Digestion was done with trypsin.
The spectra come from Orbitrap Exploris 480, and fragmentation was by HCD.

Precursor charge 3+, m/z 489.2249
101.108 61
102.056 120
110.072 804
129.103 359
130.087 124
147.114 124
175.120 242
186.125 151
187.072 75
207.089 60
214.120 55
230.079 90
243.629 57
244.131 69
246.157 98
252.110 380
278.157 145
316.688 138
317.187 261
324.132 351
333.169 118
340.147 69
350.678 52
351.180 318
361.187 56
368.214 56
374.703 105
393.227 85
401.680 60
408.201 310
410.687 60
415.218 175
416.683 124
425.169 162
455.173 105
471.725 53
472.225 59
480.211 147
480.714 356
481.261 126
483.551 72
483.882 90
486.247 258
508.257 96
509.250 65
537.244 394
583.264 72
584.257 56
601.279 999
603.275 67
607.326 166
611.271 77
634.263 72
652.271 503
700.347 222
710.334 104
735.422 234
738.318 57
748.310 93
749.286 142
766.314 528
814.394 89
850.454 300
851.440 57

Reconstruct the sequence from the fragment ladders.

The precursor, m/z 489.2249 with charge state 3+, has neutral mass 1464.653 Da.

The y ions, taken from the C-terminus, build up from water plus a proton (19.018):
y1 147.114: +128.096 = K
y2 278.157: +131.043 = M
y3 415.218: +137.061 = H
y4 486.247: +71.029 = A
y5 601.279: +115.032 = D
y6 700.347: +99.068 = V
y7 814.394: +114.047 = N
From the last y ion to the whole peptide (MH+): 651.27 = an unassigned stretch

Here is the b series, read from the N-terminus and starting from a proton (1.007):
b2 252.110: +251.103 = a gap that fits H + N (order open)
b3 351.180: +99.070 = V
b4 408.201: +57.021 = G
b5 537.244: +129.043 = E
b6 652.271: +115.027 = D
b7 766.314: +114.043 = N

Partial sequence: <gap 251.103>VGEDNVDAHMK.

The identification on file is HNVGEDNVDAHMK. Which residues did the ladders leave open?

251.103 Da is HN, whose residues add up to 251.102.
The whole peptide comes to 1464.642 Da, against 1464.653 measured.

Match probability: 0.99
Peaks accounted for:
- y1, 147.114
- y2, 278.157
- y3, 415.218
- y4, 486.247
- y4++, 243.629
- y5, 601.279
- y6, 700.347
- y6++, 350.678
- y7, 814.394
- b2, 252.110
- b3, 351.180
- b4, 408.201
- b5, 537.244
- b6, 652.271
- b7, 766.314
- y1-H2O, 129.103
- y1-NH3, 130.087
- y5-H2O, 583.264
- y5-NH3, 584.257
- b3-H2O, 333.169
- b6-H2O, 634.263
- b7-H2O, 748.310
- b7-NH3, 749.286
- a5, 509.250
- a7, 738.318
- prec-NH3+++, 483.551
- internal NV-CO, 186.125
- internal GE, 187.072
- internal NV, 214.120
- internal DN, 230.079
- internal DAH, 324.132
- internal AHM, 340.147
- internal DAHM, 455.173
- imm K, 101.108
- imm E, 102.056
- imm H, 110.072
- prec-NH3+++ isotope, 483.882